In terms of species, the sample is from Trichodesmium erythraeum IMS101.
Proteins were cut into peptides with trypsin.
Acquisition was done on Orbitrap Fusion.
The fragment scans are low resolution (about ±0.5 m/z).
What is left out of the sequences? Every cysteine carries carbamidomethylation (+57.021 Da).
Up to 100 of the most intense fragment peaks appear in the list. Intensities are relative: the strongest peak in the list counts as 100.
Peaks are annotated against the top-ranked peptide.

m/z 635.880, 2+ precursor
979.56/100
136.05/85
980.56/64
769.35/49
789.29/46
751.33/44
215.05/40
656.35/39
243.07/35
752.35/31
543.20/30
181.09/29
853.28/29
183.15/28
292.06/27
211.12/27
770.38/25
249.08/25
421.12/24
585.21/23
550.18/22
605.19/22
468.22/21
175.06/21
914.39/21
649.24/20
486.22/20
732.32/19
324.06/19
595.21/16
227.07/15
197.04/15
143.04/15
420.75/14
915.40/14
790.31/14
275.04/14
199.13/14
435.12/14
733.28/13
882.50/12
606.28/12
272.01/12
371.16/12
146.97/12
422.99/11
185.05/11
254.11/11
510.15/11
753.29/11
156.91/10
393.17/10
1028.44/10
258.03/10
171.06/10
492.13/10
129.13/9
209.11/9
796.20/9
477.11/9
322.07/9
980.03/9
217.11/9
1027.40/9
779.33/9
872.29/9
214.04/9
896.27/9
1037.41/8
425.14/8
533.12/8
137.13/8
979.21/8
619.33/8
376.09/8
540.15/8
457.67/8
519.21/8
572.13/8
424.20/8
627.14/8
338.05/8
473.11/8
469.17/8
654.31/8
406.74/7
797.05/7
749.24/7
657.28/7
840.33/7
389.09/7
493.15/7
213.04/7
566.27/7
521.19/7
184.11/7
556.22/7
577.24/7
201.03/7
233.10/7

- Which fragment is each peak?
  y1 = 175.06 | b2-NH3 = 275.04 | b2 = 292.06 | b3-H2O = 371.16 | b3 = 389.09 | y4-H2O = 468.22 | y4 = 486.22 | y5 = 543.20 | y6 = 656.35 | y6 isotope = 657.28 | y7 = 769.35 | y7 isotope = 770.38 | y8 = 882.50 | y9 = 979.56

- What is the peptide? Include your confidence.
  #1 YQPIIIGTPLR [firm, 99%]

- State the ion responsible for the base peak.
  That peak, m/z 979.56, is y9: the last 9 residues (PIIIGTPLR), charge 1+.

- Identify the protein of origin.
  Uncharacterized protein (Tery_3259, Q10ZF2), residues 55 to 65.

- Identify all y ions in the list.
  y1, y4, y5, y6, y7, y8 and y9.